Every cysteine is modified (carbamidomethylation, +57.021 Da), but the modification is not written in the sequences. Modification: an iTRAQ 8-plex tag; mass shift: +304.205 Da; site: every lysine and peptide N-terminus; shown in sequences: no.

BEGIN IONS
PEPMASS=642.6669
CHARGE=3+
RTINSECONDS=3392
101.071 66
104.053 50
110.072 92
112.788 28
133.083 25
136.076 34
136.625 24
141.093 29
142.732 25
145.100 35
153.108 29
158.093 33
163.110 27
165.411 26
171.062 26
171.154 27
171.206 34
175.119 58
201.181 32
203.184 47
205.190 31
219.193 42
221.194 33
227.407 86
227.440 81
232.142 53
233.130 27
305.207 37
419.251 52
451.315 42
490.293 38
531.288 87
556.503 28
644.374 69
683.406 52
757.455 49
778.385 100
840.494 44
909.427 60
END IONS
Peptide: NACQMLM[Oxidation]ILGLEGR [fairly high, 95%]
Formula: C73[13C]7H140N23[15N]O24S3 | Theoretical neutral mass: 1924.9840 Da | Precursor mass error: -2.6 ppm | Explained intensity: 43% | Measured neutral mass: 1924.979 Da
Interpreted peaks: b4+ at 778.39 | y5+ at 531.29 | y6+ at 644.37 | Imm-Q at 101.07 | b5+ at 909.43 | y1+ at 175.12 | y2+ at 232.14 | b1+ at 419.25 | Imm-M at 104.05 | y7+ at 757.46 | y8-CH4SO+ at 840.49 | b2+ at 490.29 | y1-NH3+ at 158.09

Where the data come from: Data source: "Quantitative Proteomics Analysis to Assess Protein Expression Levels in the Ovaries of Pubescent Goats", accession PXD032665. The analysed material came from Capra hircus. Sample details: strain: Anhui white goat; material: ovary; itraq mix: prepubertal and pubertal ovaries. The protein sample was treated with trypsin for digestion. Data acquired on Q Exactive HF.